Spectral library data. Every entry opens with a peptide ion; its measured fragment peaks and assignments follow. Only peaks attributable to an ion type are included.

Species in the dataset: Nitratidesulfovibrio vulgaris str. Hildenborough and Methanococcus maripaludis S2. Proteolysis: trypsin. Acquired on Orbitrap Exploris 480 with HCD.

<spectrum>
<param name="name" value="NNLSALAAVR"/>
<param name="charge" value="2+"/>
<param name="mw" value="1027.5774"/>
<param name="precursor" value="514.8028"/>
<mz>175.120 212.067 229.094 342.179 416.264 529.348 600.386 687.419 800.505</mz>
<I>21.30 14.66 46.46 12.57 17.82 22.57 39.04 100.00 39.88</I>
<ion>"y_1" "b_2-NH3" "b_2" "b_3" "y_4" "y_5" "y_6" "y_7" "y_8"</ion>
</spectrum>
Match probability: 90%

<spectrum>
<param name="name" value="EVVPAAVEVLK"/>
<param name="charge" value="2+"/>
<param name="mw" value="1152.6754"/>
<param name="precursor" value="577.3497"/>
<mz>102.055 129.103 141.103 147.114 169.098 201.124 211.109 229.119 240.135 328.189 339.204 413.757 463.290 468.247 488.311 567.317 658.417 729.455 826.508 925.576</mz>
<I>5.49 11.31 6.93 4.84 6.85 38.13 10.77 55.13 6.67 6.39 7.22 78.37 4.72 15.11 6.93 20.17 17.33 18.42 100.00 10.84</I>
<ion>"a_1" "y_1-H2O" "int(PA-CO)" "y_1" "int(PA)" "a_2" "b_2-H2O" "b_2" "int(PAA)" "b_3" "int(VPAA)" "y_8^2" "y_9^2" "int(PAAVE)" "y_4" "b_6" "y_6" "y_7" "y_8" "y_9"</ion>
</spectrum>
Match probability: 99%

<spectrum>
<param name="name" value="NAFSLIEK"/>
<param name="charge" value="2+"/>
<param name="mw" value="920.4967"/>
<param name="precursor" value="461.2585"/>
<mz>120.081 129.103 130.086 147.113 158.093 186.088 201.124 258.145 276.157 316.129 330.183 333.157 348.192 389.242 502.326 589.357 736.427 807.456</mz>
<I>40.55 8.62 6.62 18.33 90.67 34.69 8.00 18.35 26.44 6.48 16.30 9.14 10.39 28.91 19.08 78.91 100.00 34.20</I>
<ion>"F immonium" "y_1-H2O" "y_1-NH3" "y_1" "a_2" "b_2" "int(SL)" "y_2-H2O" "y_2" "b_3-NH3" "int(FSL-H2O)" "b_3" "int(FSL)" "y_3" "y_4" "y_5" "y_6" "y_7"</ion>
</spectrum>
Match probability: 99%